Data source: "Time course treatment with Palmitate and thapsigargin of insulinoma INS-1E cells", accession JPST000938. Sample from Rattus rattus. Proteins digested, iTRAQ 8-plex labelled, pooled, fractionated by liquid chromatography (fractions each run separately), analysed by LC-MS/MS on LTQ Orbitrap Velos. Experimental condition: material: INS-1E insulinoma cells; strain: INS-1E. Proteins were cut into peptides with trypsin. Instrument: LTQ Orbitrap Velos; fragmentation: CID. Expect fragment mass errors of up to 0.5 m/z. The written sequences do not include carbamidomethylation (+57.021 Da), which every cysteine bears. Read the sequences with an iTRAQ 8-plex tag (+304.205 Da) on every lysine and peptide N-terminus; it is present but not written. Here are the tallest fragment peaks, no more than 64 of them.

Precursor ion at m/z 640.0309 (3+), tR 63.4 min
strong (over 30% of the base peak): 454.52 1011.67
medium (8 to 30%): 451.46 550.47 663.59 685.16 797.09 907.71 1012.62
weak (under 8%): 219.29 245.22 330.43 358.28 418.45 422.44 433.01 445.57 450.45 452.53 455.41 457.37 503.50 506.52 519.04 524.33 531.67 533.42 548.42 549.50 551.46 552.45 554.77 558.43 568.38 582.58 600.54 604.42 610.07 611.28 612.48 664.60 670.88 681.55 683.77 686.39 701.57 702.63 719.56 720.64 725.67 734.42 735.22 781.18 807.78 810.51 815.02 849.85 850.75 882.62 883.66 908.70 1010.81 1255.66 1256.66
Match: LDVSYEPM[Oxidation]IVK
Match confidence: almost certain
Mods: oxidation on M8
Formula: C73[13C]14H144N18[15N]2O25S
Precursor mass error: -1.8 ppm
Intensity explained: 78%
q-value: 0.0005
Measured neutral mass: 1917.071 Da
Residues whose order the peaks leave open: V3-S4, P7-M8
Interpreted peaks: 418.45 b1; 433.01 b5-H2O^2+; 451.46 y1; 452.53 y1 iso1; 454.52 y5^2+; 519.04 y6^2+; 533.42 b2; 550.47 y2; 551.46 y2 iso1; 600.54 y7^2+; 663.59 y3; 664.60 y3 iso1; 685.16 b9^2+; 701.57 b4-H2O; 702.63 b4-H2O iso1; 719.56 b4; 720.64 b4 iso1; 734.42 b10^2+; 882.62 b5; 883.66 b5 iso1; 907.71 y5; 908.70 y5 iso1; 1011.67 b6; 1012.62 b6 iso1; 1255.66 b8; 1256.66 b8 iso1